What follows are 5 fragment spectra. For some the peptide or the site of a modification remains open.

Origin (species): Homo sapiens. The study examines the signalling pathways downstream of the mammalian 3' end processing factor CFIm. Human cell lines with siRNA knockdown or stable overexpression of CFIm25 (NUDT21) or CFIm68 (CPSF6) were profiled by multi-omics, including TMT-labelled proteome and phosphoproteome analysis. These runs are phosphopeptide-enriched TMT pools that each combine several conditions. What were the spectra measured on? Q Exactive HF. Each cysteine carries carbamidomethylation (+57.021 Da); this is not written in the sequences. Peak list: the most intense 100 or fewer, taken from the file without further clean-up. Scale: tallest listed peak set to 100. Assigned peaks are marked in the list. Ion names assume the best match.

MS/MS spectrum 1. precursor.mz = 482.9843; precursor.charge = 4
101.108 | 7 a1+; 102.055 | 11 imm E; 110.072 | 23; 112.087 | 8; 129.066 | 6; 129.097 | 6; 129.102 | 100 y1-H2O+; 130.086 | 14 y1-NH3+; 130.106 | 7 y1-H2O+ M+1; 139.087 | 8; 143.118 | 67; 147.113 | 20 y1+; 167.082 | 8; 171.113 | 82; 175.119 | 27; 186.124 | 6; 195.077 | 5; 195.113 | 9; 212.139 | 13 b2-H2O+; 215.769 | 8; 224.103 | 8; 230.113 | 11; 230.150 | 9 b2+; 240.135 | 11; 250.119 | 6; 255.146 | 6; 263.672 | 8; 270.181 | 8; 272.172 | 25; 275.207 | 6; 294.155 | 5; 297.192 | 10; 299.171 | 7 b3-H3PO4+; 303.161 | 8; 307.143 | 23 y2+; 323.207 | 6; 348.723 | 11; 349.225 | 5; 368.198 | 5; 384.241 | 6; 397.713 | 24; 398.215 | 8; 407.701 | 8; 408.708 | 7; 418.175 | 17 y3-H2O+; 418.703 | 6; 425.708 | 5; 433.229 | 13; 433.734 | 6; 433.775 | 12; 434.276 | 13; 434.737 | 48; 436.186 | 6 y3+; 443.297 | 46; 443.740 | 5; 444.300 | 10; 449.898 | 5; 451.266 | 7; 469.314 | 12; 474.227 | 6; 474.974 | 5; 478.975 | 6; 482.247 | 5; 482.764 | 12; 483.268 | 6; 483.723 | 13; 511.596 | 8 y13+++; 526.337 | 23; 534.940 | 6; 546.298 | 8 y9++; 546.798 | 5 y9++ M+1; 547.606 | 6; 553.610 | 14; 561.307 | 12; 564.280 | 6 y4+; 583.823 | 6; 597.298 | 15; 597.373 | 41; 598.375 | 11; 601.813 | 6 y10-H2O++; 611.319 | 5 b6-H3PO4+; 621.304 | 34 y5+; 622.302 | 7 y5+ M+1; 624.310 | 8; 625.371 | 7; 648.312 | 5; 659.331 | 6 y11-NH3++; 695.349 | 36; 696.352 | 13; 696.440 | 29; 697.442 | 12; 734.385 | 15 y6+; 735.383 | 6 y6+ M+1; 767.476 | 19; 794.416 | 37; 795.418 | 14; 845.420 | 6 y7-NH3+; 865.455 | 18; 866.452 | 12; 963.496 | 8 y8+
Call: KTS(ph)PTNEKTQLGKECK
Match probability: 90%
Next best: KT(ph)SPTNEKTQLGKECK, probability 5%
The fragments leave the site open.
Theoretical neutral mass: 1927.9074 Da | Mass error: +0.3 ppm | Explained intensity: 25% | From protein: ATPase family AAA domain-containing protein 5 (ATAD5, Q96QE3) | Residues the ladder does not order: K1-T2, P4-E7, T9-Q10

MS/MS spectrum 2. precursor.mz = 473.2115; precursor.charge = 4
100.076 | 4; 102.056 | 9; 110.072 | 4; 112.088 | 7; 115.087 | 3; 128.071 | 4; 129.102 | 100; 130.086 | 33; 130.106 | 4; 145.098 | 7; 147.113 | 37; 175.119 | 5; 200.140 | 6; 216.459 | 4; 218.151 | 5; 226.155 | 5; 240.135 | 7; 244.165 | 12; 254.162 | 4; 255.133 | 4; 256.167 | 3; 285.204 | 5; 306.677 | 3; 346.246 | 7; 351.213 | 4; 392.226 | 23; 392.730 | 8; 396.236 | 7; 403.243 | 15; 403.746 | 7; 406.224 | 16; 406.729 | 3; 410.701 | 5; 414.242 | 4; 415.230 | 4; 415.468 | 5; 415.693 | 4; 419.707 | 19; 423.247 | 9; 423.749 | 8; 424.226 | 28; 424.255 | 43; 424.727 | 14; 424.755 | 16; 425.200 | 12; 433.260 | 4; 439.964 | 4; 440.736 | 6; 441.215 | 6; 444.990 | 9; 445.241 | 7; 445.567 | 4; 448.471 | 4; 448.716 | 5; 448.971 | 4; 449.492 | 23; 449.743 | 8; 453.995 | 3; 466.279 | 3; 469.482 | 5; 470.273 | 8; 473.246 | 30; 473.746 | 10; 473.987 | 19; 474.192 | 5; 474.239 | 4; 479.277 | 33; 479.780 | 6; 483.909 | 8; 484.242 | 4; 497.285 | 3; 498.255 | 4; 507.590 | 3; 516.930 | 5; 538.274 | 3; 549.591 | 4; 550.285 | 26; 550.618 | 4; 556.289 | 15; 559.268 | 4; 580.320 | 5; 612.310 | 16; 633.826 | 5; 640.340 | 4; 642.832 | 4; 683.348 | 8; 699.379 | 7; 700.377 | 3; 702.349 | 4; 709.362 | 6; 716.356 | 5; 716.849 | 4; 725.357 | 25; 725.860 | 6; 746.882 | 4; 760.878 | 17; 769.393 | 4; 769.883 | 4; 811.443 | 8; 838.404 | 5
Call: no peptide assigned

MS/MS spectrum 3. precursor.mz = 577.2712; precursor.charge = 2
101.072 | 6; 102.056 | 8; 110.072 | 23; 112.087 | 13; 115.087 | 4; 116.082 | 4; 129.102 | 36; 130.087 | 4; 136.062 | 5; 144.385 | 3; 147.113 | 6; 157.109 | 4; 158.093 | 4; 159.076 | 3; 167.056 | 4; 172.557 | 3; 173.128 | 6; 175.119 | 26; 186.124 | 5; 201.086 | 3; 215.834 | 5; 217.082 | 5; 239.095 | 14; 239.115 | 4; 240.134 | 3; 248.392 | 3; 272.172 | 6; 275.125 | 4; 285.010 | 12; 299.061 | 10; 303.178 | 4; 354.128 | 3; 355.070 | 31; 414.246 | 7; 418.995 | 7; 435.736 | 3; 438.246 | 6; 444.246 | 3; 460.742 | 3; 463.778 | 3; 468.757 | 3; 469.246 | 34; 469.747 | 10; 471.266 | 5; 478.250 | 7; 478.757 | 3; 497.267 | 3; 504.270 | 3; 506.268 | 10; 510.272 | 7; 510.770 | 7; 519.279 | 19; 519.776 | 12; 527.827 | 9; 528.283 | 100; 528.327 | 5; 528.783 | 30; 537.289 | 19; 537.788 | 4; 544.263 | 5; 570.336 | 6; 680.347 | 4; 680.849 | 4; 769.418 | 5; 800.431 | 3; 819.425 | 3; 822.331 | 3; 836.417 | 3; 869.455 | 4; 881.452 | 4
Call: no reliable match

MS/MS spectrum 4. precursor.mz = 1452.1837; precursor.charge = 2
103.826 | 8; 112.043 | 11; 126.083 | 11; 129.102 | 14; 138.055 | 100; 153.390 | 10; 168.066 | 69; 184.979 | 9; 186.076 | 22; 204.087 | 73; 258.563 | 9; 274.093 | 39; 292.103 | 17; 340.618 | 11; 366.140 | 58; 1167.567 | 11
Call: not identified

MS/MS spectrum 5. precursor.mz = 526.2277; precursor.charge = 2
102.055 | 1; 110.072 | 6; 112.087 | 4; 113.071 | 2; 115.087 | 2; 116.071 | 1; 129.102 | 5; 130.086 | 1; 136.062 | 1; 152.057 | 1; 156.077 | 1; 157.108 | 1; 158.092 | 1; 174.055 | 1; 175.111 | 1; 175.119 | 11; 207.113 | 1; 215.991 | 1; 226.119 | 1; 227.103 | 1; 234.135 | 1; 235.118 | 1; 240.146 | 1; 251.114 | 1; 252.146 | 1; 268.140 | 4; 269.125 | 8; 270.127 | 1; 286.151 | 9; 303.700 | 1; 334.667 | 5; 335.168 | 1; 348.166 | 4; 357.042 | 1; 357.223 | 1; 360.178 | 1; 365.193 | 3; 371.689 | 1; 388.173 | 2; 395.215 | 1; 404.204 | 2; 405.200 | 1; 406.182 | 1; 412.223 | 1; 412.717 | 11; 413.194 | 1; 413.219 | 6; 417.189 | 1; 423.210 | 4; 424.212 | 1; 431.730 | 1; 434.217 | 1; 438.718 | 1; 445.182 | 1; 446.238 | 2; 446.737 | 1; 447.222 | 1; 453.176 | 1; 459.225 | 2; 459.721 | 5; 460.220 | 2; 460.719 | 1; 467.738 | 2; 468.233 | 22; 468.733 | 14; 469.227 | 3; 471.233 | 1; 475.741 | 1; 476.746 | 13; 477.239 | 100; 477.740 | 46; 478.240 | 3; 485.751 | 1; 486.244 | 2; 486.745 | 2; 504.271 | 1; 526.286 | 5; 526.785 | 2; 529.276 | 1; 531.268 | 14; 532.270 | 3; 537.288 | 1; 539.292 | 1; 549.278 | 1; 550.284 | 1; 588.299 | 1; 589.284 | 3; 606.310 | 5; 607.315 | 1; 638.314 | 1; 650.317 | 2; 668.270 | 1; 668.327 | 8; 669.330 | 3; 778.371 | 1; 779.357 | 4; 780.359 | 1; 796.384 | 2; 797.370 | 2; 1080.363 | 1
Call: unassigned